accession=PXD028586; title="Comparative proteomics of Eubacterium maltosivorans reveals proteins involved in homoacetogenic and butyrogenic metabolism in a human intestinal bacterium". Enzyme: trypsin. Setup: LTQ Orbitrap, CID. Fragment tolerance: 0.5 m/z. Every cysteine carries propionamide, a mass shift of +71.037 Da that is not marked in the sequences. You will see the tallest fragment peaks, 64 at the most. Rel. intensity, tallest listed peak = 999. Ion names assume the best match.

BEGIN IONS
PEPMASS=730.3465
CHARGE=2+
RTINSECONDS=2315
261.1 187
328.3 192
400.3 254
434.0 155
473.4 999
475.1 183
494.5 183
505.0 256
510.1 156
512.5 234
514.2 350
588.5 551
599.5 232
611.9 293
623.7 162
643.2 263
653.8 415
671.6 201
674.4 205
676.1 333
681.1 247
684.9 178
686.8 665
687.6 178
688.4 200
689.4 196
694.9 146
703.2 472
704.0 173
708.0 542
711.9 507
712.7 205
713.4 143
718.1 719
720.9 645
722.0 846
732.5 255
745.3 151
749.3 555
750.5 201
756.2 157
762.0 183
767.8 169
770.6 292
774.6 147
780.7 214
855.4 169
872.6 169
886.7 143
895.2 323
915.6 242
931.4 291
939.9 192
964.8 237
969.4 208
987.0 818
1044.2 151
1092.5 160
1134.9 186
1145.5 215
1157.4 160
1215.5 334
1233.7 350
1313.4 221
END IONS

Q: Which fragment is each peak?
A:
m/z 261.1: y2
m/z 473.4: y4
m/z 512.5: b5-17
m/z 588.5: y5
m/z 720.9: precursor-18(2+)
m/z 872.6: b8
m/z 931.4: y8
m/z 1145.5: y10

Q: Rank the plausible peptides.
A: INSTLDEVDPDNK
Estimated confidence: 0.99

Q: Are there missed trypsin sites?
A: No.

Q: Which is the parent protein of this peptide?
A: Zinc ABC transporter substrate-binding protein (CPZ25_015310, A0A4P9CAK8), residues 173 to 185.